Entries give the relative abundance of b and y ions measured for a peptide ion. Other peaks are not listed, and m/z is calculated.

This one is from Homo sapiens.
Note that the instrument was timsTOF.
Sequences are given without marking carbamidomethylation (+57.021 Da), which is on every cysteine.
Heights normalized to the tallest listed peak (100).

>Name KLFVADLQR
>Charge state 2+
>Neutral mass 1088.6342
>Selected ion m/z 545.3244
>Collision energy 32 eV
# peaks
389.255, 11 = b3
416.262, 72 = y3
488.323, 38 = b4
531.289, 25 = y4
602.326, 37 = y5
674.387, 100 = b6
701.394, 32 = y6
848.462, 45 = y7
961.547, 46 = y8
END

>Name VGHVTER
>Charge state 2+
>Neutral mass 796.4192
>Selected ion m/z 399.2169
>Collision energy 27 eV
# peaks
294.156, 23 = b3
393.224, 23 = b4
405.209, 47 = y3
504.278, 100 = y4
641.337, 37 = y5
698.358, 25 = y6
END

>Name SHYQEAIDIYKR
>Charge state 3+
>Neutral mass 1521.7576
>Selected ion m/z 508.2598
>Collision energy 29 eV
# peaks
290.184, 91 = y4^2
388.162, 48 = b3
404.240, 84 = y6^2
466.277, 63 = y3
516.220, 52 = b4
579.361, 54 = y4
645.263, 62 = b5
694.388, 100 = y5
716.300, 73 = b6
807.472, 98 = y6
829.384, 81 = b7
878.509, 52 = y7
944.411, 46 = b8
1007.552, 70 = y8
END

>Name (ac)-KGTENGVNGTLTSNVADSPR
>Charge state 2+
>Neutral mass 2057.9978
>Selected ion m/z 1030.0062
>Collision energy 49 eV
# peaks
272.172, 80 = y2
359.204, 89 = y3
474.231, 83 = y4
545.268, 100 = y5
644.336, 49 = y6
728.357, 67 = b7
842.400, 10 = b8
1160.591, 22 = y11
1217.612, 85 = y12
END

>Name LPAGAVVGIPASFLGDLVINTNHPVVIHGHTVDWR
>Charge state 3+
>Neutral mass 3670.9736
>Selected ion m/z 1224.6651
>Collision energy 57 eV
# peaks
282.181, 75 = b3
361.198, 60 = y2
410.240, 85 = b5
509.308, 64 = b6
608.377, 79 = b7
665.398, 79 = b8
778.482, 100 = b9
870.422, 61 = y7
875.535, 64 = b10
884.456, 79 = y15^2
946.572, 12 = b11
1007.481, 77 = y8
1120.565, 63 = y9
1129.121, 95 = b23^2
1447.757, 64 = y26^2
END

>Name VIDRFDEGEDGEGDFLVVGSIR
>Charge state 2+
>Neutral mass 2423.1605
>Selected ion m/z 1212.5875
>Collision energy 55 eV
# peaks
531.325, 81 = y5
630.393, 52 = y6
743.477, 100 = y7
1061.490, 65 = b9
1176.517, 24 = b10
1678.792, 13 = y16
END

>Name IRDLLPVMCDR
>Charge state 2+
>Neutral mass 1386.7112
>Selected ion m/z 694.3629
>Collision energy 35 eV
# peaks
270.192, 75 = b2
385.219, 84 = b3
498.303, 78 = b4
581.217, 100 = y4
611.388, 52 = b5
680.285, 9 = y5
708.440, 53 = b6
777.338, 29 = y6
807.509, 71 = b7
890.422, 46 = y7
938.549, 54 = b8
1003.506, 13 = y8
1098.580, 89 = b9
1118.533, 67 = y9
1213.607, 44 = b10
END

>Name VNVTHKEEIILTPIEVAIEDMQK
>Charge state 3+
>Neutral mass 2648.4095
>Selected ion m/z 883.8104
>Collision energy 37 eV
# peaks
313.187, 14 = b3
521.239, 18 = y4
525.783, 11 = b9^2
531.760, 33 = y9^2
551.294, 4 = b5
582.325, 45 = b10^2
636.829, 40 = y11^2
638.867, 20 = b11^2
650.281, 22 = y5
679.389, 6 = b6
687.353, 17 = y12^2
689.390, 100 = b12^2
737.917, 18 = b13^2
763.365, 22 = y6
794.459, 25 = b14^2
800.437, 13 = y14^2
834.403, 15 = y7
858.980, 17 = b15^2
908.514, 13 = b16^2
933.471, 14 = y8
937.474, 6 = b8
944.033, 15 = b17^2
1000.575, 16 = b18^2
1050.558, 17 = b9
1062.514, 7 = y9
1122.610, 11 = b20^2
1163.642, 12 = b10
1175.598, 22 = y10
1272.650, 15 = y11
1275.678, 4 = y22^2
1276.726, 2 = b11
1377.774, 5 = b12
END

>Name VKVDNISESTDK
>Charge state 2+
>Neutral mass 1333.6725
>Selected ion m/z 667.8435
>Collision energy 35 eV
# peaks
228.171, 58 = b2
327.239, 46 = b3
363.187, 49 = y3
442.266, 50 = b4
450.219, 59 = y4
556.309, 50 = b5
579.262, 42 = y5
666.294, 100 = y6
669.393, 31 = b6
756.425, 36 = b7
779.378, 47 = y7
885.468, 36 = b8
893.421, 39 = y8
972.500, 57 = b9
1008.448, 41 = y9
1107.516, 55 = y10
1235.611, 7 = y11
END